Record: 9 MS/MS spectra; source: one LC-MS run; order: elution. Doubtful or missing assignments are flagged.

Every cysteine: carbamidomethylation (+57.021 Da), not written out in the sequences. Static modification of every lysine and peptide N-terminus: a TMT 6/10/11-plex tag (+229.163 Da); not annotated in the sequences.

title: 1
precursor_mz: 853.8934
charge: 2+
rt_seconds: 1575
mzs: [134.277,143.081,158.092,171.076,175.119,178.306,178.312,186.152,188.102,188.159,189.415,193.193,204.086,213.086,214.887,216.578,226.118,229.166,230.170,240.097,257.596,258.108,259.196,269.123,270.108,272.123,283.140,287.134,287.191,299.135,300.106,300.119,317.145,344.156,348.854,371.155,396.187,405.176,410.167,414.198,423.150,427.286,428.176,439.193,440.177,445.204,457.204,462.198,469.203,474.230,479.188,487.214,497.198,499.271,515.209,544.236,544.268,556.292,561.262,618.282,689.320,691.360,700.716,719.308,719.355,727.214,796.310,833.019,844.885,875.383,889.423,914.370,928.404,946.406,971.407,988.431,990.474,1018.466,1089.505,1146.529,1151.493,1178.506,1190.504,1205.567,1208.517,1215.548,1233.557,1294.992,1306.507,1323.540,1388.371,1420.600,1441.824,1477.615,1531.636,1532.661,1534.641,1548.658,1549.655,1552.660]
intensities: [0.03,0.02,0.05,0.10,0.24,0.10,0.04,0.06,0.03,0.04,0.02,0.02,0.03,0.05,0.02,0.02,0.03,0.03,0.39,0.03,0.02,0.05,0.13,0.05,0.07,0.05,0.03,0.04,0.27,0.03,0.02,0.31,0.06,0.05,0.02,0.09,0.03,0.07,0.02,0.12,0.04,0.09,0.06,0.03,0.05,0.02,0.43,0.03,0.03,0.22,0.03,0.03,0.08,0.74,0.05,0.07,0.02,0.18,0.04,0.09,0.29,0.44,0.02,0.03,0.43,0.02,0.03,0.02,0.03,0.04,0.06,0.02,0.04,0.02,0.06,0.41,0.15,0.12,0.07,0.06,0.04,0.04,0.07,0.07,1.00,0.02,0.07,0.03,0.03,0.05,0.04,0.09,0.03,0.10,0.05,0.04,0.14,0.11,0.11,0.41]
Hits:
- GPDGYP[+15.9949]GEAGSP[+15.9949]GER: moderate, 75%
Identified fragments:
175.119,y1
474.230,y4
561.262,y5
618.282,y6
689.320,y7
875.383,y9
988.431,y10
1151.493,y11
1208.517,y12
1323.540,y13
1420.600,y14
287.191,b1
499.271,b3
556.292,b4
719.355,b5
889.423,b7
1018.466,b8
1089.505,b9
1146.529,b10
1233.557,b11
1532.661,b14
158.092,y1-NH3
287.134,y2-NH3
344.156,y3-NH3
457.204,y4-NH3
544.236,y5-NH3
971.407,y10-NH3
1190.504,y12-H2O
1306.507,y13-NH3
1215.548,b11-H2O
259.196,a1
691.360,a5
990.474,a8
1205.567,a11
844.885,precursor-H2O^2
143.081,internal P[+15.9949]G-CO
171.076,internal P[+15.9949]G
213.086,internal PD
240.097,internal GEA-H2O
258.108,internal GEA
270.108,internal PDG
300.119,internal P[+15.9949]GE
371.155,internal P[+15.9949]GEA
428.176,internal P[+15.9949]GEAG
515.209,internal P[+15.9949]GEAGS
230.170,whole tag

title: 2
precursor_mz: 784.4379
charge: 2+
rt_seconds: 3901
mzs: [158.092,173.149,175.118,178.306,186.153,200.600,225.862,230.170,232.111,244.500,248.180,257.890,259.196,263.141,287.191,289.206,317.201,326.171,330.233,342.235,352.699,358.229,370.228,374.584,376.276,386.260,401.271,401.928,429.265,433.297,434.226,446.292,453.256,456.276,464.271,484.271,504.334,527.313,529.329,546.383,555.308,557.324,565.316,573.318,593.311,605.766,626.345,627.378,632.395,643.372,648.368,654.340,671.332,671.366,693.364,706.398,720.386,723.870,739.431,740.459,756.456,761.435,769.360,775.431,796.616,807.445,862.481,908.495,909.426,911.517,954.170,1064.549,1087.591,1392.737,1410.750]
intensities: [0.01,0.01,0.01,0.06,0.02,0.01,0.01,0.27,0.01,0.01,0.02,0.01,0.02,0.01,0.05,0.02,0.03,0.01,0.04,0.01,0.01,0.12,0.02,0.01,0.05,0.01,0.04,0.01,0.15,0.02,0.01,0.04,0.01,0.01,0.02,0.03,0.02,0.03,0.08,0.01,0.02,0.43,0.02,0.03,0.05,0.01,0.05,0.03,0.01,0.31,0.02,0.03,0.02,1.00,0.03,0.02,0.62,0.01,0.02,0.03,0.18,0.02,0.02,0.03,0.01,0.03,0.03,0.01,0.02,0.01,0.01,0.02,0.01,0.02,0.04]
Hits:
- SFELTEQQK: strong, 90%
Monoisotopic mass: 1566.8659 Da
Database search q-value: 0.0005
From protein: Medium-chain specific acyl-CoA dehydrogenase, mitochondrial (Acadm, P45952)
Identified fragments:
376.276,y1
504.334,y2
632.395,y3
761.435,y4
862.481,y5
626.345,y8^2
317.201,b1
464.271,b2
593.311,b3
706.398,b4
807.445,b5
1064.549,b7
1087.591,y7-NH3
289.206,a1
565.316,a3
775.431,precursor-H2O^2
230.170,whole tag

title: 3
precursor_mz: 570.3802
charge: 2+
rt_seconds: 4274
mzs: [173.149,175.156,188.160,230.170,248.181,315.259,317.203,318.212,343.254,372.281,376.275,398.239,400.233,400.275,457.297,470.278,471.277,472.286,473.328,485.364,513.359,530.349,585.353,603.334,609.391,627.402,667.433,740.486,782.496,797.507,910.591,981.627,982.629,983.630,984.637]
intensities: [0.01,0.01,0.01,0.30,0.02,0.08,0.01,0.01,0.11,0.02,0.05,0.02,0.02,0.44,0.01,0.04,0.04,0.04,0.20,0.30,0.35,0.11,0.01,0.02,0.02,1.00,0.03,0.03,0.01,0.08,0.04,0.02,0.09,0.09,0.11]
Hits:
- LGIPGPK: very strong, 99%
Monoisotopic mass: 1138.7480 Da
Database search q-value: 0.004
Identified fragments:
376.275,y1
473.328,y2
530.349,y3
627.402,y4
740.486,y5
797.507,y6
343.254,b1
400.275,b2
513.359,b3
667.433,b5
609.391,y4-H2O
315.259,a1
372.281,a2
485.364,a3
230.170,whole tag

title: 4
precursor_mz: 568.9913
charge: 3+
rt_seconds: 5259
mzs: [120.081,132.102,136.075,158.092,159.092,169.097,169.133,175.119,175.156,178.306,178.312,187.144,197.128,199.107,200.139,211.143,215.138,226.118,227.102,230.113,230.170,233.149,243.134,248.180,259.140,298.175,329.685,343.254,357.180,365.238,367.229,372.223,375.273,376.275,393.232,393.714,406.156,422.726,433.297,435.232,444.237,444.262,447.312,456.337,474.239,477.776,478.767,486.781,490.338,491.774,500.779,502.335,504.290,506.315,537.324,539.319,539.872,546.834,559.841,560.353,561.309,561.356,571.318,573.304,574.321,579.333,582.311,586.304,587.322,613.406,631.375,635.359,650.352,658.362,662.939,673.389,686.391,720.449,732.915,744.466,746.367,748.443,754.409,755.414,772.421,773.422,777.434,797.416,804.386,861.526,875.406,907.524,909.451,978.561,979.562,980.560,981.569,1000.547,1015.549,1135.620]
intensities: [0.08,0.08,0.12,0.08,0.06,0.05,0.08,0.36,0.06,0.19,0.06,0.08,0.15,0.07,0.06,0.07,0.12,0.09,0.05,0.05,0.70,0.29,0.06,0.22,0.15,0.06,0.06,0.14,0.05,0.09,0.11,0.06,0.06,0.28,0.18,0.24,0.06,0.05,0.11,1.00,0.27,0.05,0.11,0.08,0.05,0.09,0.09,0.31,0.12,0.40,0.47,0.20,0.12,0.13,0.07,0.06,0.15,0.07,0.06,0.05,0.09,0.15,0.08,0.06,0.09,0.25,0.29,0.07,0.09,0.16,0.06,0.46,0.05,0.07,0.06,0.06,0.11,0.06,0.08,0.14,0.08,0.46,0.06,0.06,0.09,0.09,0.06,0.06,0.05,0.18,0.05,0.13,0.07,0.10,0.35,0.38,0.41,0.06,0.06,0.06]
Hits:
- HHGPQTLYLPVTL: very strong, 99%
Monoisotopic mass: 1703.9562 Da
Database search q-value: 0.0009
From protein: Neutral alpha-glucosidase AB (Ganab, Q8BHN3)
Identified fragments:
132.102,y1
233.149,y2
367.229,b1
504.290,b2
561.309,b3
658.362,b4
329.685,b4^2
393.714,b5^2
444.237,b6^2
1000.547,b7
500.779,b7^2
582.311,b8^2
215.138,y2-H2O
435.232,b6-H2O^2
491.774,b7-H2O^2
573.304,b8-H2O^2
298.175,internal PVT
136.075,Imm-Y
230.170,whole tag

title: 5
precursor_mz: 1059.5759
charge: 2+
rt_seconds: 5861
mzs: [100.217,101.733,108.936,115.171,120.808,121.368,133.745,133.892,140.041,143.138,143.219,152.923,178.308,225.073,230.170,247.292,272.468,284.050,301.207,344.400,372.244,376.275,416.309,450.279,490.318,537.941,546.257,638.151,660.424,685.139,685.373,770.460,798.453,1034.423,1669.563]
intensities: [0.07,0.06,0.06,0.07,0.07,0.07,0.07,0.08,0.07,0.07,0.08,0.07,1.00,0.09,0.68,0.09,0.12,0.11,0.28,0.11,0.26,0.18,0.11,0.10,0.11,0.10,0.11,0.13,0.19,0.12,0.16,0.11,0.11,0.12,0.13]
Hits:
- AAPESIPATFEDAVNK: strong, 90%
Monoisotopic mass: 2117.1410 Da
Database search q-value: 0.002
From protein: NAD-dependent malic enzyme, mitochondrial (Me2, Q99KE1)
Identified fragments:
376.275,y1
490.318,y2
660.424,y4
301.207,b1
372.244,b2
685.373,b5
798.453,b6
770.460,a6
546.257,internal PATFE
230.170,whole tag

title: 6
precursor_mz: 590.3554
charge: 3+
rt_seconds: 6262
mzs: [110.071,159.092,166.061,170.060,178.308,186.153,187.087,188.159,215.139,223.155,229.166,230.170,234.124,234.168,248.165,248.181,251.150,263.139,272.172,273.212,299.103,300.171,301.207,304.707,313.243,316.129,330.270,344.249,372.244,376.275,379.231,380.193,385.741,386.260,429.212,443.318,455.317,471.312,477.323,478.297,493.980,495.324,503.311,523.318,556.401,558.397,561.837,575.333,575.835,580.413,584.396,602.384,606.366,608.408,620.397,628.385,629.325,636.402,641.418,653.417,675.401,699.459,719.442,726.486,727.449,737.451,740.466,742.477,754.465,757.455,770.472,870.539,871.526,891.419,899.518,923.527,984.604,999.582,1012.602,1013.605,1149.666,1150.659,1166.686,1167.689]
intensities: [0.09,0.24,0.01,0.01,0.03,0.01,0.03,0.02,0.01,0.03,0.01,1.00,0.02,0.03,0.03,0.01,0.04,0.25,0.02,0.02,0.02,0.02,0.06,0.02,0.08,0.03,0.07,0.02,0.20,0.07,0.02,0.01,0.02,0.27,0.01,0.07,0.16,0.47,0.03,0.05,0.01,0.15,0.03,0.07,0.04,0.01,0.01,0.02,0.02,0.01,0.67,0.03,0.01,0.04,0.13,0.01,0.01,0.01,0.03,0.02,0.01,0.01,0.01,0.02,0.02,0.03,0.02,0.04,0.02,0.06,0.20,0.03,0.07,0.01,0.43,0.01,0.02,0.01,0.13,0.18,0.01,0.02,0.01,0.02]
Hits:
- AAVLWELHKPF: very strong, 99%
Monoisotopic mass: 1768.0442 Da
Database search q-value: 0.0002
From protein: Alcohol dehydrogenase 1 (Adh1, P00329)
Identified fragments:
263.139,y2
620.397,y3
757.455,y4
379.231,y4^2
870.539,y5
999.582,y6
301.207,b1
372.244,b2
471.312,b3
584.396,b4
770.472,b5
899.518,b6
1012.602,b7
1149.666,b8
575.333,b8^2
602.384,y3-H2O
273.212,a1
344.249,a2
443.318,a3
556.401,a4
742.477,a5
871.526,a6
984.604,a7
223.155,internal LH-CO
251.150,internal LH
300.171,internal LW
316.129,internal WE
380.193,internal ELH
429.212,internal LWE
455.317,internal KP
495.324,internal HK
608.408,internal LHK
737.451,internal ELHK
110.071,Imm-H
159.092,Imm-W
230.170,whole tag

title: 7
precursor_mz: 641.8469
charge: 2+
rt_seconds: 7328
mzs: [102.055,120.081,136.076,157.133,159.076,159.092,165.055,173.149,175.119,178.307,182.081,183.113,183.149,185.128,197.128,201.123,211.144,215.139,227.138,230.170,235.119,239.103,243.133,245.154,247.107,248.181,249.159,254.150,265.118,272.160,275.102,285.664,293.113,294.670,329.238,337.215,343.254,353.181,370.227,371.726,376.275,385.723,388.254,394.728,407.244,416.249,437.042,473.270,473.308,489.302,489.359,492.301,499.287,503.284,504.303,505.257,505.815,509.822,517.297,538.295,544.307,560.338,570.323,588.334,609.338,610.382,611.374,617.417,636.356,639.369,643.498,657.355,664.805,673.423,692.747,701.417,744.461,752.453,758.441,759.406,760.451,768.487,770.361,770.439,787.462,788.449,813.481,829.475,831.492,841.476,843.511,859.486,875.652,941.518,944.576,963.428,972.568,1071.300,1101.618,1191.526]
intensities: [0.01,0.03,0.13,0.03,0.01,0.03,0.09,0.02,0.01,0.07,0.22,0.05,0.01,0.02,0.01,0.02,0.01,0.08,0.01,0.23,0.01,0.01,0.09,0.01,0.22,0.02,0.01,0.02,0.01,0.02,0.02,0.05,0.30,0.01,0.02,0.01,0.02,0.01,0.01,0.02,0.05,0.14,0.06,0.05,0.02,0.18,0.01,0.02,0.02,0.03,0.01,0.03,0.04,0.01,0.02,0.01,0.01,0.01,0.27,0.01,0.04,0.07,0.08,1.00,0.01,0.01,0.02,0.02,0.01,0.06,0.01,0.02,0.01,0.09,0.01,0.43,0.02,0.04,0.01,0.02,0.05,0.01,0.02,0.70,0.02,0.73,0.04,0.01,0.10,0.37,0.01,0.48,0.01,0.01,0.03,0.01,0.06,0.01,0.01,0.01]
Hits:
- WTAISALEY: very strong, 99%
Monoisotopic mass: 1281.6808 Da
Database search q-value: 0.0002
From protein: 6-phosphogluconate dehydrogenase, decarboxylating (Pgd, Q9DCD0)
Identified fragments:
182.081,y1
416.249,b1
517.297,b2
588.334,b3
701.417,b4
788.449,b5
859.486,b6
972.568,b7
1101.618,b8
293.113,y2-H2O
499.287,b2-H2O
570.323,b3-H2O
770.439,b5-H2O
841.476,b6-H2O
388.254,a1
489.302,a2
560.338,a3
673.423,a4
760.451,a5
831.492,a6
944.576,a7
157.133,internal AI-CO
159.076,internal SA
183.113,internal IS-H2O
185.128,internal AI
201.123,internal IS
215.139,internal LE-CO
243.133,internal LE
254.150,internal AIS-H2O
272.160,internal AIS
102.055,Imm-E
136.076,Imm-Y
159.092,Imm-W
230.170,whole tag

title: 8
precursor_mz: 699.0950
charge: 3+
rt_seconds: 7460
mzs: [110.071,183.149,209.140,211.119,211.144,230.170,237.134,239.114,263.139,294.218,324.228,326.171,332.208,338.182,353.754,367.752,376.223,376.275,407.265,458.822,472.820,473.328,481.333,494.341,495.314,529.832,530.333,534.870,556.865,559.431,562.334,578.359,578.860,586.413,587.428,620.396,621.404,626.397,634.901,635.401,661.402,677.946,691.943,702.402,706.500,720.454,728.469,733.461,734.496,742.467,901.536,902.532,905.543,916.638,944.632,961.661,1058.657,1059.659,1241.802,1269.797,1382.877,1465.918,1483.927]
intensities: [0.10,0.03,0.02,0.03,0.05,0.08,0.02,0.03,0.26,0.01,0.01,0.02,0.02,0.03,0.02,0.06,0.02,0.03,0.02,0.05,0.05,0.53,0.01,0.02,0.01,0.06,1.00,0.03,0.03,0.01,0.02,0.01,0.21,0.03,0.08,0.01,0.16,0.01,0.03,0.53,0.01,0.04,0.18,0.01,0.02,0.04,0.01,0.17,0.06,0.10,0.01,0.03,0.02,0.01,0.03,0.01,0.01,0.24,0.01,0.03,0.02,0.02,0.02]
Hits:
- KFPLDPLITHVLPF: very strong, 99%
Monoisotopic mass: 2094.2647 Da
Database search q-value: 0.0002
From protein: Alcohol dehydrogenase 1 (Adh1, P00329)
Identified fragments:
263.139,y2
376.223,y3
587.428,b1
294.218,b1^2
734.496,b2
367.752,b2^2
944.632,b4
472.820,b4^2
1059.659,b5
530.333,b5^2
578.860,b6^2
1269.797,b7
635.401,b7^2
1382.877,b8
691.943,b8^2
1483.927,b9
742.467,b9^2
626.397,b7-H2O^2
1465.918,b9-H2O
733.461,b9-H2O^2
559.431,a1
706.500,a2
916.638,a4
1241.802,a7
183.149,internal PL-CO
209.140,internal HV-CO
211.119,internal TH-CO
211.144,internal PL
237.134,internal HV
239.114,internal TH
324.228,internal PLI
326.171,internal PLD
338.182,internal THV
562.334,internal PLITH
661.402,internal PLITHV
110.071,Imm-H
230.170,whole tag

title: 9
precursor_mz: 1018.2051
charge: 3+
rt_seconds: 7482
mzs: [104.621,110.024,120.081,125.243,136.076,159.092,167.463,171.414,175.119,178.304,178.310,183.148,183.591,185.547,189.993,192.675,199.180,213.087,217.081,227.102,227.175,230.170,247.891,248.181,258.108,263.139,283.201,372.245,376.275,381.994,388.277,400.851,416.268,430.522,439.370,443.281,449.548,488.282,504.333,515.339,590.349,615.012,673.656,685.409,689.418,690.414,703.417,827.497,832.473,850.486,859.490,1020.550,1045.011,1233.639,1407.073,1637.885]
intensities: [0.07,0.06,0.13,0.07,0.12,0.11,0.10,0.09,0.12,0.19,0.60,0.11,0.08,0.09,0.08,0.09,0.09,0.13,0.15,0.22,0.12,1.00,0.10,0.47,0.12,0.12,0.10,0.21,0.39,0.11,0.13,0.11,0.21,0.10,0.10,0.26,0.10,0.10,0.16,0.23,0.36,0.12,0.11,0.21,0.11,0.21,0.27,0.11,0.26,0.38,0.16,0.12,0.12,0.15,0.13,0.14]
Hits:
- SVVSTFPMGSNVLDQQLGCLWQK: strong, 90%
Monoisotopic mass: 3051.5927 Da
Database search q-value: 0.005
From protein: WD repeat-containing protein 1 (Wdr1, O88342)
Identified fragments:
376.275,y1
504.333,y2
690.414,y3
1020.550,y6
416.268,b2
515.339,b3
703.417,b5
850.486,b6
685.409,b5-H2O
832.473,b6-H2O
388.277,a2
120.081,Imm-F
159.092,Imm-W
230.170,whole tag

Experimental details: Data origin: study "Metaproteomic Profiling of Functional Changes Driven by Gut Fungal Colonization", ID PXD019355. Sample from Mus musculus. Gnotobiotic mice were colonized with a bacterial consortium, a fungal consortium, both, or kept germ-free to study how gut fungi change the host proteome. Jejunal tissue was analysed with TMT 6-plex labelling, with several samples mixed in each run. Recorded for this sample: material: jejunal tissue. The peptides result from digestion with trypsin. Spectra from Orbitrap Fusion Lumos, fragmentation method HCD.